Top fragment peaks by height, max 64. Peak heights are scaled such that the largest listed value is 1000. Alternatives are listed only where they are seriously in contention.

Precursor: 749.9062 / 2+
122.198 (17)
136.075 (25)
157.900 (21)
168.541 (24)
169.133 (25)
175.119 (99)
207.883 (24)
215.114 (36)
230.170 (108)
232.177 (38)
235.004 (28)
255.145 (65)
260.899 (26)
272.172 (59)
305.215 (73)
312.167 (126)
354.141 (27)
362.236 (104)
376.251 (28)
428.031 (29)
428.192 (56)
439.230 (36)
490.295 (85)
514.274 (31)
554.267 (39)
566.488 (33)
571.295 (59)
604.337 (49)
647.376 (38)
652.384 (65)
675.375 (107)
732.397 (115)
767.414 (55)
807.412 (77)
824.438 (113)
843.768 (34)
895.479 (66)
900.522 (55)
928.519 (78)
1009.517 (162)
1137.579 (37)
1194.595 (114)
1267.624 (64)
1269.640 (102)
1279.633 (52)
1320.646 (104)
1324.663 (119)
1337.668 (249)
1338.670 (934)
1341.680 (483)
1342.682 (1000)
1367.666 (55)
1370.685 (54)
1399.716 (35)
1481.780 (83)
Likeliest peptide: [+304.2071]-GQGGAGPVGGQGPR, probability 99%
PTMs: a TMTpro tag on the N-terminus
Chemical formula: C56[13C]7H104N20[15N]2O20
Intensity explained: 30%
Backbone bonds with an ion: 9 of 13
Protein: Splicing factor, proline- and glutamine-rich (Sfpq, Q8VIJ6)
Precursor neutral mass: 1497.798 Da
Peak assignments: 175.119 y1, 272.172 y2, 514.274 y5, 571.295 y6, 767.414 y8, 824.438 y9, 895.479 y10, 1009.517 y12, 1137.579 y13, 362.236 b1, 490.295 b2, 604.337 b4, 675.375 b5, 732.397 b6, 928.519 b8, 255.145 y2-NH3, 312.167 y3-NH3, 554.267 y6-NH3, 807.412 y9-NH3, 647.376 a5, 900.522 a8, 439.230 internal PVGGQ, 305.215 cleaved tag

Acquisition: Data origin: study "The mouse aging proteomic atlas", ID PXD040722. Organism of origin: Mus musculus. Recorded for this sample: strain: C57BL/6J; genotype: wild type; mixed in run: ages 6, 15, 24 and 30 months. The sample was digested using trypsin. Recorded on Orbitrap Fusion Lumos.